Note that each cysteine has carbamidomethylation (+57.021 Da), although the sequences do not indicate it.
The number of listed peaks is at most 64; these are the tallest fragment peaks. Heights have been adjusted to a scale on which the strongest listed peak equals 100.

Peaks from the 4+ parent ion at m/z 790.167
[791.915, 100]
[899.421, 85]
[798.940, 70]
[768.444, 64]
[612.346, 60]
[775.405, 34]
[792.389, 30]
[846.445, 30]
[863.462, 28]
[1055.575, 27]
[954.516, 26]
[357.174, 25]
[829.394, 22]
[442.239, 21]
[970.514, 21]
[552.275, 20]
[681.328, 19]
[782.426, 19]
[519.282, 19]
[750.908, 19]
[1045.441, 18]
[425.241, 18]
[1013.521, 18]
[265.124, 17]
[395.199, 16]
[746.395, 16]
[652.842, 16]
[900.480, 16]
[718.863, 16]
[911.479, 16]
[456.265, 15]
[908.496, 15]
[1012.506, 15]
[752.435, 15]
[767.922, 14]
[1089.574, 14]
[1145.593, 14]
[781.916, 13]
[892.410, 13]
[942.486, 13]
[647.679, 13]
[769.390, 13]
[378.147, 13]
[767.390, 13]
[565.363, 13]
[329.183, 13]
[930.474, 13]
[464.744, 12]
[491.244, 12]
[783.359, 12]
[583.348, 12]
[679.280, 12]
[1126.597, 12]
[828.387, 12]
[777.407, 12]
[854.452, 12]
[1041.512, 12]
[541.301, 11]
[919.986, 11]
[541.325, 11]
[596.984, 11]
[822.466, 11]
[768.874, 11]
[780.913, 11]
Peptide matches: {"KNPIAMLWTYTNQPIQILDAAYGLSHAK": "probable"}
Modified residues: none | Molecular formula: C145H225N37O40S | Monoisotopic mass: 3156.6430 Da | Bond coverage: 11 of 27 | Residues the ladder does not order: K1-L7, N12-Q13, P14-I17, L18-A20, G23-L24, S25-K28
Fragment annotation: 442.239 = y4+; 519.282 = b9-H2O++; 612.346 = y6+; 768.444 = b7+; 775.405 = y7+; 798.940 = y15++; 846.445 = y8+; 854.452 = y16-NH3++; 911.479 = y17-NH3++; 919.986 = y17++; 954.516 = b8+; 970.514 = y18++; 1055.575 = b9+; 1145.593 = y11+
Probable second peptide in the scan: VAGEVLLAFETEFR, 2+, precursor 790.92. Ions: 357.174 = b4+; 552.275 = y4+; 828.387 = y6+; 899.421 = y7+; 1012.506 = y8+

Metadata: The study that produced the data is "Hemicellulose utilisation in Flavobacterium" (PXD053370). organism=Flavobacterium sp. F52. The sample: strain: DSM2064 (UW101); material: whole cells; medium: minimal A medium with xyloglucan. Protein digestion was performed with trypsin. Source instrument: Orbitrap Fusion.